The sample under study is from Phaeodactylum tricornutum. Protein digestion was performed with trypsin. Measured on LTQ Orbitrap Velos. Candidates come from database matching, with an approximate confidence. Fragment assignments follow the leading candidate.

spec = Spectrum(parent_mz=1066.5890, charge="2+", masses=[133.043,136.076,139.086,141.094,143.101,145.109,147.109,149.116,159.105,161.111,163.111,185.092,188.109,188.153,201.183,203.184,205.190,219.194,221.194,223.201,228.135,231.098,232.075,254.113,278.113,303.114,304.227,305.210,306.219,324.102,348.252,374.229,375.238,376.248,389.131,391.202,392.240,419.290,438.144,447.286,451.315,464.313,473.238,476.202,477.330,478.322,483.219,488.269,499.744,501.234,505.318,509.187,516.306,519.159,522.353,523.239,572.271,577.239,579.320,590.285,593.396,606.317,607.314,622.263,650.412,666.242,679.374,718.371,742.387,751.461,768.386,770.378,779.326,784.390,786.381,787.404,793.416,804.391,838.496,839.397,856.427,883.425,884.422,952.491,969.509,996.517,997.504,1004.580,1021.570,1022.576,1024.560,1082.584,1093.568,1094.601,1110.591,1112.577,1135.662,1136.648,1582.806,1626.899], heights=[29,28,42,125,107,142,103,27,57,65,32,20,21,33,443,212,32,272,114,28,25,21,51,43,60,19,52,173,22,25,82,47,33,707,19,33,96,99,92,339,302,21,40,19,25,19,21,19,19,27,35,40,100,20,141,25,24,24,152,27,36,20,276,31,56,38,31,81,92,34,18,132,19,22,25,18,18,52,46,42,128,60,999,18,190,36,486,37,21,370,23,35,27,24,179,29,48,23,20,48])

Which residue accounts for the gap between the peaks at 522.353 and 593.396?
The gap equals 71.043 and corresponds to alanine (A), which has a residue mass of 71.037.

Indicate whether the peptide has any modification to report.
Yes: an iTRAQ 8-plex tag on the N-terminus, carbamidomethylation on C3 and an iTRAQ 8-plex tag on K15.

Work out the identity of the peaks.
  451.315 y1
  522.353 y2
  593.396 y3
  650.412 y4
  751.461 y5
  838.496 y6
  1022.576 y8
  1135.662 y9
  376.248 b1
  447.286 b2
  607.314 b3
  770.378 b4
  884.422 b5
  997.504 b6
  1110.591 b7
  1093.568 b7-NH3
  348.252 a1
  419.290 a2
  579.320 a3
  742.387 a4
  856.427 a5
  969.509 a6
  185.092 PS internal
  228.135 NI internal
  232.075 AC(+57.02) internal
  278.113 YN internal
  324.102 C(+57.02)Y internal
  438.144 C(+57.02)YN internal
  133.043 Imm-C(cam)
  136.076 Imm-Y
  305.210 whole tag

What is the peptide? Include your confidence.
(+304.21)-AAC(+57.02)YNIIPSSTGAAK(+304.21)
Match confidence: 99%

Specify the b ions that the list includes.
b1, b2, b3, b4, b5, b6 and b7.